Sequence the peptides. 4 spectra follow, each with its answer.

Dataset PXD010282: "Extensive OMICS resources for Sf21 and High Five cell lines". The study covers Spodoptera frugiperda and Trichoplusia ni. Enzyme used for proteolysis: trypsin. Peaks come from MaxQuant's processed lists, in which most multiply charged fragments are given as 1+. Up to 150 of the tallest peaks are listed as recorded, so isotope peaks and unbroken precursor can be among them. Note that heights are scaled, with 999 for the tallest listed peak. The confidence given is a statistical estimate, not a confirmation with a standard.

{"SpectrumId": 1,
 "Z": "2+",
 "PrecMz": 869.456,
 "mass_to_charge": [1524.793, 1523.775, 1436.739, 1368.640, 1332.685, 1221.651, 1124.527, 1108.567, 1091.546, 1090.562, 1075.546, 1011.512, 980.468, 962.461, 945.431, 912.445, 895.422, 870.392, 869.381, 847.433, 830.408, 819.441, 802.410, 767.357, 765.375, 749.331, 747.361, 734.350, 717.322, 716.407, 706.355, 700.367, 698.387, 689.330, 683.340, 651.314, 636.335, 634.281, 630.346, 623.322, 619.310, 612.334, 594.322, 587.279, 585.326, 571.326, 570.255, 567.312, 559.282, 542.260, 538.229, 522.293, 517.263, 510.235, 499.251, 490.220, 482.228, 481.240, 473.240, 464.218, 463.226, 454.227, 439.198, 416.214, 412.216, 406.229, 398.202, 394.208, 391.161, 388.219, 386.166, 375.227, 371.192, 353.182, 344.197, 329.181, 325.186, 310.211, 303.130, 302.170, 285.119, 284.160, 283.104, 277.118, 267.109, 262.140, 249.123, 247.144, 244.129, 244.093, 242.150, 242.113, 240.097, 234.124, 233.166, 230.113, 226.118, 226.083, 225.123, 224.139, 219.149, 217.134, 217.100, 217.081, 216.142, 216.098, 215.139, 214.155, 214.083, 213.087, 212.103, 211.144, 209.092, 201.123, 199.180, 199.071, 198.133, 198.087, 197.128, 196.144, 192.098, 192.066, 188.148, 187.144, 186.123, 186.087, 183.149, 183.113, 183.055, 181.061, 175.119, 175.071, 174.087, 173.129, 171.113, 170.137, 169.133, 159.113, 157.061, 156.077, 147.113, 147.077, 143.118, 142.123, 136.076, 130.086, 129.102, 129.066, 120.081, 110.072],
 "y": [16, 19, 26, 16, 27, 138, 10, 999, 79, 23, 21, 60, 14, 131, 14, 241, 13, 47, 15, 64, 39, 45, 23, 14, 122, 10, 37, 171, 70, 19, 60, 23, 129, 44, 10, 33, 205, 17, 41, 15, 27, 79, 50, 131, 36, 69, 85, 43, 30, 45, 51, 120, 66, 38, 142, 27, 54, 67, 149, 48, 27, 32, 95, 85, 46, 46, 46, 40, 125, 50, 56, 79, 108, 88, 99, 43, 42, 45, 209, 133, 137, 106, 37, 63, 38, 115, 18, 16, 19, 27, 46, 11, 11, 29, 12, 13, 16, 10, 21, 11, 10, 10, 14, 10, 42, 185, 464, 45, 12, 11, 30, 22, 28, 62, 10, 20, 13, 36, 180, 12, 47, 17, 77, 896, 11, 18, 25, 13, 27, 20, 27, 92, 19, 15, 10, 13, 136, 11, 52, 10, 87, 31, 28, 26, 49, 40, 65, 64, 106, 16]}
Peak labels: [(147.11, "y1 +K"), (262.14, "y2 +D"), (375.23, "y3 +L"), (522.29, "y4 +F"), (636.34, "y5 +N"), (765.38, "y6 +E"), (912.45, "y7 +F"), (1011.51, "y8 +V"), (1108.57, "y9 +P"), (1221.65, "y10 +L"), (1436.74, "y12 +SQ"), (1523.78, "y13 +S"), (215.14, "b2 +TL"), (302.17, "b3 +S"), (517.26, "b5 +SQ"), (630.35, "b6 +L"), (129.10, "y1-H2O"), (130.09, "y1-NH3"), (244.13, "y2-H2O"), (619.31, "y5-NH3"), (747.36, "y6-H2O"), (895.42, "y7-NH3"), (1090.56, "y9-H2O"), (1091.55, "y9-NH3"), (1332.69, "y11-NH3"), (197.13, "b2-H2O"), (284.16, "b3-H2O"), (371.19, "b4-H2O"), (499.25, "b5-H2O"), (612.33, "b6-H2O"), (187.14, "a2"), (147.08, "int SS-CO"), (157.06, "int SS-H2O"), (173.13, "int LS-CO"), (175.07, "int SS"), (183.11, "int LS-H2O"), (183.15, "int LP-CO"), (198.09, "int SQ-H2O"), (201.12, "int LS"), (211.14, "int LP"), (214.16, "int QL-CO"), (216.10, "int SQ"), (219.15, "int VF-CO"), (226.08, "int EN-H2O"), (242.15, "int QL"), (244.09, "int EN"), (247.14, "int VF"), (249.12, "int FE-CO"), (277.12, "int FE"), (285.12, "int SSQ-H2O"), (303.13, "int SSQ"), (310.21, "int LPV"), (329.18, "int SQL"), (344.20, "int PVF"), (391.16, "int FEN"), (416.21, "int LSSQ"), (473.24, "int PVFE"), (538.23, "int FENF"), (587.28, "int PVFEN"), (734.35, "int PVFENF"), (120.08, "immonium F"), (188.15, "a2 isotope"), (198.13, "b2-H2O isotope"), (216.14, "b2 isotope"), (217.10, "int SQ isotope")]
Top hit: TLSSQLPVFENFLDK - 0.99

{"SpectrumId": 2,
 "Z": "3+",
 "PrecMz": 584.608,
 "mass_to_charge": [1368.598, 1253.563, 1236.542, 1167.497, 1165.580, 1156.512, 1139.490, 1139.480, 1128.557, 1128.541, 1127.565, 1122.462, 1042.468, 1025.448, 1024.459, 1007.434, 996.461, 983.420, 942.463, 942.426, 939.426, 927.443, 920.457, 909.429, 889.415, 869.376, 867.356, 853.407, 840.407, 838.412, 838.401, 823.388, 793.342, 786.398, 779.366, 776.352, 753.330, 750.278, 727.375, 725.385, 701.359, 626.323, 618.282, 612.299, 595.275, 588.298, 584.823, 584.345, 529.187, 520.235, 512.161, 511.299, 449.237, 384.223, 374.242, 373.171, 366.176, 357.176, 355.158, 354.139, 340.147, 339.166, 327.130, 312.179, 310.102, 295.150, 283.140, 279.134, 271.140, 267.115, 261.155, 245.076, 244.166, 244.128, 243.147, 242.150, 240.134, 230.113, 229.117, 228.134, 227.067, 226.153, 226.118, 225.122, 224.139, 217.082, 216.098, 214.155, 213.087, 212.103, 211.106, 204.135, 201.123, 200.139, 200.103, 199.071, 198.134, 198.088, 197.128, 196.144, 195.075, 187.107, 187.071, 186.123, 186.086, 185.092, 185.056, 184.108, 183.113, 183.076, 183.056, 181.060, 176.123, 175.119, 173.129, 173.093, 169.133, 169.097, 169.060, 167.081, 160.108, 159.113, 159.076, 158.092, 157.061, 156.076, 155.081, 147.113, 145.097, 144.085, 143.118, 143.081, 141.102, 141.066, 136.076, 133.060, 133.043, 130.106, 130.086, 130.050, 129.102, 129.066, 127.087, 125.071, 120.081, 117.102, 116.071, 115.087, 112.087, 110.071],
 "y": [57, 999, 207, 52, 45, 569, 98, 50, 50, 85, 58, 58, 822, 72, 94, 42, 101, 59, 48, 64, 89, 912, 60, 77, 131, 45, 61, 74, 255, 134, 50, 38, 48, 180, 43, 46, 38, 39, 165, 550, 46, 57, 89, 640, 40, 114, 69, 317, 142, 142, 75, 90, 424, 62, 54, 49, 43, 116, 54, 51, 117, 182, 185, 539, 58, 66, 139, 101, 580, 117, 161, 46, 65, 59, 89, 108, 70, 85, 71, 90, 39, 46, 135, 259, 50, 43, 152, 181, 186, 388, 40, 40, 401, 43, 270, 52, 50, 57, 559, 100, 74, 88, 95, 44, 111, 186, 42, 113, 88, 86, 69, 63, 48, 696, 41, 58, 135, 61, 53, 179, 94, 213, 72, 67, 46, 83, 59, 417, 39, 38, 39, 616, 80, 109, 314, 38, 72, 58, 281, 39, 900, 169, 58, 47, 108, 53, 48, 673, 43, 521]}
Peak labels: [(175.12, "y1 +R"), (312.18, "y2 +H"), (449.24, "y3 +H"), (225.12, "y3++"), (612.30, "y4 +Y"), (725.39, "y5 +I"), (840.41, "y6 +D"), (927.44, "y7 +S"), (1042.47, "y8 +N[+0.9840]"), (1156.51, "y9 +N"), (1253.56, "y10 +P"), (1368.60, "y11 +D"), (143.08, "b2 +AA"), (271.14, "b3 +Q"), (384.22, "b4 +L"), (158.09, "y1-NH3"), (295.15, "y2-NH3"), (595.28, "y4-NH3"), (823.39, "y6-NH3"), (909.43, "y7-H2O"), (1024.46, "y8-H2O"), (1025.45, "y8-NH3"), (1139.49, "y9-NH3"), (1236.54, "y10-NH3"), (618.28, "y10-H2O++"), (125.07, "b2-H2O"), (115.09, "a2"), (243.15, "a3"), (184.11, "int PN-CO"), (185.09, "int DP-CO"), (200.10, "int AQ"), (201.12, "int LD-CO"), (212.10, "int PN"), (213.09, "int DP"), (214.16, "int QL-CO"), (229.12, "int LD"), (242.15, "int QL"), (327.13, "int DPN"), (357.18, "int QLD"), (529.19, "int PNN[+0.9840]SD"), (110.07, "immonium H"), (112.09, "immonium R-NH3"), (136.08, "immonium Y"), (144.09, "b2 isotope"), (176.12, "y1 isotope")]
Top hit: AAQLDPNN[+0.9840]SDIYHHR - 0.98

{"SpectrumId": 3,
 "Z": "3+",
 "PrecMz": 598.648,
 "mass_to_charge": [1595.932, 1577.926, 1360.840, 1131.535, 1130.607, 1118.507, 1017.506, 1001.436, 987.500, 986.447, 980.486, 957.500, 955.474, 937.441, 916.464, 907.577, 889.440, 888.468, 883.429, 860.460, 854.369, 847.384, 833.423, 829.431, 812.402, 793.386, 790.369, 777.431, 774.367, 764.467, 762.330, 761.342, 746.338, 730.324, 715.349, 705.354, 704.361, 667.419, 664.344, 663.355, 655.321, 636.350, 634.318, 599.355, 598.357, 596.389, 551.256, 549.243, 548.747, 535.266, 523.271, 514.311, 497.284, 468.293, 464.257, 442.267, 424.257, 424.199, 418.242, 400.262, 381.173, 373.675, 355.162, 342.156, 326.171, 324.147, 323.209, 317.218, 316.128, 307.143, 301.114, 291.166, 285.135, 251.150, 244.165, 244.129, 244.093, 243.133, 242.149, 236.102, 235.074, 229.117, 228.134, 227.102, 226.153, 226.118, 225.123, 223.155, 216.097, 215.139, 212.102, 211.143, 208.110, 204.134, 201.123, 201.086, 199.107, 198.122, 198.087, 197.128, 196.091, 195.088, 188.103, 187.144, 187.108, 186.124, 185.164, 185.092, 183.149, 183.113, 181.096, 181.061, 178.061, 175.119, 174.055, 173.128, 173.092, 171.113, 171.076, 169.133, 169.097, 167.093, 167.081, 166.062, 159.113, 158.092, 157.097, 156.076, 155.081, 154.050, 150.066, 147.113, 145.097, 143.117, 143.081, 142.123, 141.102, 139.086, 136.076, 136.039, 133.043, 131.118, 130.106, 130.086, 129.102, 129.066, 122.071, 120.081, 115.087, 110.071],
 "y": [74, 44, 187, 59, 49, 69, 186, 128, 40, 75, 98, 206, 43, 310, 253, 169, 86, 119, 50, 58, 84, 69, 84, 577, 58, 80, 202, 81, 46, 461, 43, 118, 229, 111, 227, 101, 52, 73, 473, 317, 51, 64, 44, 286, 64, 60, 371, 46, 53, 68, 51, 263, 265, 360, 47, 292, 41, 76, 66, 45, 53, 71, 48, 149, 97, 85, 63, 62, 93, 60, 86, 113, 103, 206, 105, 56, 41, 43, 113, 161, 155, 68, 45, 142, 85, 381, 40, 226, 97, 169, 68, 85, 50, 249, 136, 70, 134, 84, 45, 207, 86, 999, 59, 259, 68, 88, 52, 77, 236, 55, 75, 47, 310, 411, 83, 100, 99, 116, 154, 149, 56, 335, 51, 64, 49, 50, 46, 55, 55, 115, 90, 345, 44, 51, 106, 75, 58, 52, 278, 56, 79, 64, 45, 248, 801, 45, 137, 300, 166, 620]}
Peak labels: [(175.12, "y1 +R"), (514.31, "y4 +PNK"), (829.43, "y6 +PW[+31.9898]"), (916.46, "y7 +S"), (1017.51, "y8 +T"), (1130.61, "y9 +L"), (251.15, "b2 +HI"), (551.26, "b5 +NGE"), (664.34, "b6 +I"), (777.43, "b7 +L"), (158.09, "y1-NH3"), (497.28, "y4-NH3"), (715.35, "y5-NH3"), (812.40, "y6-NH3"), (860.46, "b8-H2O"), (523.27, "b10-NH3++"), (223.16, "a2"), (636.35, "a6"), (301.11, "int NGE"), (655.32, "int PW[+31.9898]PNK"), (110.07, "immonium H")]
Top hit: HINGEILTSPW[+31.9898]PNKR - 0.90

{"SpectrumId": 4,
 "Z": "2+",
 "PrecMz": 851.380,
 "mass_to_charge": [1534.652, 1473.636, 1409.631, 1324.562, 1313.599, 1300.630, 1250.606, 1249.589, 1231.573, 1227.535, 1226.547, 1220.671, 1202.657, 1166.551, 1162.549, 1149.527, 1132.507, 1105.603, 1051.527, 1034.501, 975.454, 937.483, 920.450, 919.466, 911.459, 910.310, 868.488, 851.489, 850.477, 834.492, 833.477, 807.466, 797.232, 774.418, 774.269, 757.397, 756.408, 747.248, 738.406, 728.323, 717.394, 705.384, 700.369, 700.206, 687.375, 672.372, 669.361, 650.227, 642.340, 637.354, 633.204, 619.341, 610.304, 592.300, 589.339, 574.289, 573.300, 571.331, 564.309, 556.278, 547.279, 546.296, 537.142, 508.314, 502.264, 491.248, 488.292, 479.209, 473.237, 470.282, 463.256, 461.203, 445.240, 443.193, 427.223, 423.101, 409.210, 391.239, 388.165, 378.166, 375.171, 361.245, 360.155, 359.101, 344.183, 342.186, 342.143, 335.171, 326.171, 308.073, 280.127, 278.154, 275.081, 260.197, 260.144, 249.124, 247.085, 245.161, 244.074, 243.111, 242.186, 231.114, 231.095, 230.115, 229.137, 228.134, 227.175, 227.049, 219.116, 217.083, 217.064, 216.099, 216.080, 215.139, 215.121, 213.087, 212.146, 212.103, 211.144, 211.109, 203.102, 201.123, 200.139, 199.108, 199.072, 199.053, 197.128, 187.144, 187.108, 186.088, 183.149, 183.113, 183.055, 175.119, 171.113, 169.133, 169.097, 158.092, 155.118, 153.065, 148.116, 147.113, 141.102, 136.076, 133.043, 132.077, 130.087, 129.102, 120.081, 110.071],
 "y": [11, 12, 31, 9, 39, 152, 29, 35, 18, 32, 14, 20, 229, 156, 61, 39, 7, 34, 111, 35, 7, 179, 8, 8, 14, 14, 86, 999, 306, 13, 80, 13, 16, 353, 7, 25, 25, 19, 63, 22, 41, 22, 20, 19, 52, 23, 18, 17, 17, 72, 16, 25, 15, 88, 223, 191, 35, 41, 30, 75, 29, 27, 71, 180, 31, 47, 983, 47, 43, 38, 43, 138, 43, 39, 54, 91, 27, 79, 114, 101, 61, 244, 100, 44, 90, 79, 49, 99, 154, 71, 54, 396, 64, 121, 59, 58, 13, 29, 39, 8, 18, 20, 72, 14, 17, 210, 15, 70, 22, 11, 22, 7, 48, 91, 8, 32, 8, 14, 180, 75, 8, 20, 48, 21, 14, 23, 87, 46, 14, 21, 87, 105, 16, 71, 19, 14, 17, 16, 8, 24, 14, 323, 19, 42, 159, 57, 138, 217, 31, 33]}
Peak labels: [(147.11, "y1 +K"), (278.15, "y2 +M"), (391.24, "y3 +L"), (488.29, "y4 +P"), (589.34, "y5 +T"), (717.39, "y6 +Q"), (774.42, "y7 +G"), (937.48, "y8 +Y"), (1051.53, "y9 +N"), (1166.55, "y10 +D"), (1313.60, "y11 +M[+15.9949]"), (228.13, "b2 +LN"), (388.17, "b3 +C[+57.0215]"), (650.23, "b5 +M[+15.9949]D"), (129.10, "y1-H2O"), (130.09, "y1-NH3"), (260.14, "y2-H2O"), (470.28, "y4-H2O"), (571.33, "y5-H2O"), (700.37, "y6-NH3"), (756.41, "y7-H2O"), (757.40, "y7-NH3"), (919.47, "y8-H2O"), (920.45, "y8-NH3"), (1034.50, "y9-NH3"), (1149.53, "y10-NH3"), (1249.59, "y11-CH4SO"), (211.11, "b2-NH3"), (633.20, "b5-NH3"), (747.25, "b6-NH3"), (910.31, "b7-NH3"), (200.14, "a2"), (158.09, "int GQ-CO"), (171.11, "int TP-CO"), (183.15, "int PL-CO"), (186.09, "int GQ"), (199.11, "int TP"), (211.14, "int PL"), (212.10, "int QT-H2O"), (230.12, "int QT"), (247.09, "int NC[+57.0215]-CO"), (275.08, "int NC[+57.0215]"), (308.07, "int C[+57.0215]M[+15.9949]"), (342.19, "int PLM"), (423.10, "int C[+57.0215]M[+15.9949]D"), (537.14, "int NC[+57.0215]M[+15.9949]D"), (133.04, "immonium C(cam)"), (136.08, "immonium Y"), (148.12, "y1 isotope"), (212.15, "int PL isotope"), (229.14, "b2 isotope")]
Top hit: LNC[+57.0215]M[+15.9949]DNYGQTPLMK selected as M+1 - 0.99